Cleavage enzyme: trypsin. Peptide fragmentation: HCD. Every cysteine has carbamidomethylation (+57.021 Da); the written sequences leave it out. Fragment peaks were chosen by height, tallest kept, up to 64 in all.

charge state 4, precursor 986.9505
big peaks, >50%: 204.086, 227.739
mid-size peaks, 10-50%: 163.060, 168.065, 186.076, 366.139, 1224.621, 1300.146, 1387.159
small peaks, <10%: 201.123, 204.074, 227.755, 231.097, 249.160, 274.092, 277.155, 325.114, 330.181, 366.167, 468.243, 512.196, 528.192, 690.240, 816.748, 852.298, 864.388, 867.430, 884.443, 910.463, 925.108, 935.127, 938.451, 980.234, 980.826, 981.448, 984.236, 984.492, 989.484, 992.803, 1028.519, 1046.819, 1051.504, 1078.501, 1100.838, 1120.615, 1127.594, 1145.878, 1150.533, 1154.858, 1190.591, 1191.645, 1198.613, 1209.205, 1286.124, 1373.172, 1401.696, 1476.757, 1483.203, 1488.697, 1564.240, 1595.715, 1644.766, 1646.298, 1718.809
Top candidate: YIITWDHVVALSNESTVTGYK plus an N-glycan near 1549 Da; its composition is open
Match confidence: 0.90
Could also be: none in contention
Annotation: 468.243 (y4), 884.443 (y8), 277.155 (b2), 1028.519 (b8), 1127.594 (b9), 1198.613 (b10), 981.448 (y9-NH3), 249.160 (a2), 168.065 (oxonium HexNAc-2H2O), 186.076 (oxonium HexNAc-H2O), 204.086 (oxonium HexNAc), 274.092 (oxonium NeuAc-H2O), 366.139 (oxonium HexHexNAc), 528.192 (oxonium Hex2HexNAc), 1300.146 (Y1^2+), 1401.696 (Y2^2+), 1644.766 (Y5^2+), 201.123 (internal-LS)